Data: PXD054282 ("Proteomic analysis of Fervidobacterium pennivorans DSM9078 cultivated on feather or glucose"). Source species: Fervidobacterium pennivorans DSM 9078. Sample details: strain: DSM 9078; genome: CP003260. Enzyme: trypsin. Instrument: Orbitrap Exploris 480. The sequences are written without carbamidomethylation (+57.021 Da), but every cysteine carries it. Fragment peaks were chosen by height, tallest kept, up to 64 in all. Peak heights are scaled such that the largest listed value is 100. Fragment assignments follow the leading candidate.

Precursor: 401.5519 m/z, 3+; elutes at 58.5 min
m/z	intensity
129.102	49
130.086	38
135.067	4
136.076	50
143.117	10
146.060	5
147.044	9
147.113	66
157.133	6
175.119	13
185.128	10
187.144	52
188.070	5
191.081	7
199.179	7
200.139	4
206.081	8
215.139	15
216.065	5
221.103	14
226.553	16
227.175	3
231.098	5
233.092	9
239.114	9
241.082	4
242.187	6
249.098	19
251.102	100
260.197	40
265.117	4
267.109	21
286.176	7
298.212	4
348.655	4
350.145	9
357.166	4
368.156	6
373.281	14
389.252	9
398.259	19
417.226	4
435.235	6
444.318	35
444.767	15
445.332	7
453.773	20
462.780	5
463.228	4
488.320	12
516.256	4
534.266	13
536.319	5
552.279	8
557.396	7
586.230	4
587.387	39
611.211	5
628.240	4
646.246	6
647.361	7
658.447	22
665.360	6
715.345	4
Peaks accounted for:
y1 147.113
y2 260.197
y3 373.281
y3++ 187.144
y4 444.318
y5 557.396
y6 658.447
y7++ 398.259
y8++ 462.780
b5 646.246
y1-H2O 129.102
y1-NH3 130.086
y2-H2O 242.187
y7-H2O++ 389.252
y8-H2O++ 453.773
b5-H2O 628.240
b8-H2O++ 463.228
a2 251.102
internal IA-CO 157.133
internal IA 185.128
internal LL-CO 199.179
internal TI 215.139
internal HT-H2O 221.103
internal LL 227.175
internal HT 239.114
internal EH-H2O 249.098
internal EH 267.109
internal TIA 286.176
internal IAL 298.212
internal EHT-H2O 350.145
internal EHT 368.156
imm Y 136.076
Sequence: DYEHTIALLK (0.99)
Modified residues: none
Elemental formula: C55H87N13O17
Monoisotopic mass: 1201.6343 Da
Mass error: -0.3 ppm
Share of listed intensity explained: 73%
Cleavages seen: 8 of 9
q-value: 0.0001
Source protein: Peptidase family protein (Ferpe_1344, H9UD28)
Observed mass: 1201.634 Da
Order not fixed by the main ion series: D1-Y2